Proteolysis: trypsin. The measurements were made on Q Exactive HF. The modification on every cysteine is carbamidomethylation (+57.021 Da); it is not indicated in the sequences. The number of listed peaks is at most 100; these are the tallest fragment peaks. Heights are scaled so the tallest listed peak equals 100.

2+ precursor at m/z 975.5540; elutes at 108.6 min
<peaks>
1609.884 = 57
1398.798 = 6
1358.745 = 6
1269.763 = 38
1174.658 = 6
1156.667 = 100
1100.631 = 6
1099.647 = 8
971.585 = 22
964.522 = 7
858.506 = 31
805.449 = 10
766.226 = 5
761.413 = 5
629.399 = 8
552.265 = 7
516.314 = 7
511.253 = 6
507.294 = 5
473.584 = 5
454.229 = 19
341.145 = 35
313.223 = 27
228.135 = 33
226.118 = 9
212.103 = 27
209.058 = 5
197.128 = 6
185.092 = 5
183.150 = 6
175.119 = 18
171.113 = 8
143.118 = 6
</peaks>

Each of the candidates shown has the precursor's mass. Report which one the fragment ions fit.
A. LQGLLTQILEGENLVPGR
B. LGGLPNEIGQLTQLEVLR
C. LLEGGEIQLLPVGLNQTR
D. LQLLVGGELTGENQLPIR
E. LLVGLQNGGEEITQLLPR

Select B (LGGLPNEIGQLTQLEVLR).

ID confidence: 99%
Fragment assignments: y10 at 1156.667; y14 at 1609.884; y11 at 1269.763; internal-PNE at 341.145; b3 at 228.135; y7 at 858.506; internal-PN at 212.103; y8 at 971.585; y1 at 175.119; y14++ at 805.449; y5 at 629.399; b2 at 171.113; y9 at 1099.647; y4 at 516.314; y12 at 1398.798; internal-PNEIG at 511.253; a2 at 143.118
Probably co-isolated: EAPVGFTPPELDPNTPSPIFGGSTGGLLR, charge 3, m/z 975.17; its peaks: b5 at 454.229; y10 at 964.522; y12 at 1174.658; y14 at 1358.745